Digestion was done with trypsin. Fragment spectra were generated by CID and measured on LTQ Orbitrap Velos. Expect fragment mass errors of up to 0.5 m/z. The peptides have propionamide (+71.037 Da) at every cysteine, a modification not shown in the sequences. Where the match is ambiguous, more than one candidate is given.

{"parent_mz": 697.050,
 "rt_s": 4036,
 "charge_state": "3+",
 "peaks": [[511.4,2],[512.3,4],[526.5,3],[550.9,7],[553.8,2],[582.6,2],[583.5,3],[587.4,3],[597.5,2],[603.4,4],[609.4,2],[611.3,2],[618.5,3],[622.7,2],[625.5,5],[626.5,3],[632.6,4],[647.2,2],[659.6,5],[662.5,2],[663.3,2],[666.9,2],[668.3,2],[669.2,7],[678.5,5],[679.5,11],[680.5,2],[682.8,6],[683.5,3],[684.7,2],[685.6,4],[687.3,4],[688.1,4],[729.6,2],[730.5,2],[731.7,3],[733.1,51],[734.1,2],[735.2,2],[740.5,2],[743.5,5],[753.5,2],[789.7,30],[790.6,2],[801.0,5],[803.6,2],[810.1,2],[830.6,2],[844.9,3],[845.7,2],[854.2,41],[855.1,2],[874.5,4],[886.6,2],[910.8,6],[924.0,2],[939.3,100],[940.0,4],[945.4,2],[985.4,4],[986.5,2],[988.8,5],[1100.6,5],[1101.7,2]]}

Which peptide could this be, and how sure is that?
IVGLELGADDYIVKPFSPR [secure, 99%]

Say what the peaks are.
939.3 y17^2+ | 733.1 y13^2+ | 854.2 y15^2+ | 789.7 y14^2+ | 679.5 b13^2+ | 910.8 y16^2+ | 625.5 b6 | 988.8 y18^2+ | 603.4 y5 | 512.3 b5 | 731.7 y6 | 753.5 b8